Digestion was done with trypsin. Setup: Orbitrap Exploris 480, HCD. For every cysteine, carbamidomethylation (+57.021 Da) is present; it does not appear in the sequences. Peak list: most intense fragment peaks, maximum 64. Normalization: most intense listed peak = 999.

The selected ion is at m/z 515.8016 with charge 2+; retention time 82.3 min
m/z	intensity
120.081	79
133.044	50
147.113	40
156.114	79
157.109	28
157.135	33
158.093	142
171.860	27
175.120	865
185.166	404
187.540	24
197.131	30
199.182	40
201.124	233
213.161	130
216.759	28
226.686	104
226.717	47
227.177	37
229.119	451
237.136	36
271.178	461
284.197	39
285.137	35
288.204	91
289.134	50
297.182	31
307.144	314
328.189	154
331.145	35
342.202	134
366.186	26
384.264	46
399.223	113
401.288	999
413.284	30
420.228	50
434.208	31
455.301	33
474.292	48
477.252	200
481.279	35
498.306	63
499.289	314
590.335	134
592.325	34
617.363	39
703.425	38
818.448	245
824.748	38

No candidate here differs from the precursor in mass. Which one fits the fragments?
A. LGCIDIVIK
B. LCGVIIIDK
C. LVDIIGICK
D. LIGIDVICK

Option C. Matched b and y ion counts: 2 for A, 2 for B, 9 for C and 5 for D.

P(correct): 0.99
Interpreted peaks:
- immonium C(cam), 133.044
- y1, 147.113
- a2, 185.166
- b2, 213.161
- internal-IIG, 284.197
- y2-H2O, 289.134
- y2, 307.144
- b3, 328.189
- internal-GIC, 331.145
- internal-DII, 342.202
- internal-DIIG, 399.223
- y3, 420.228
- y4, 477.252
- y5, 590.335
- y6, 703.425
- y7, 818.448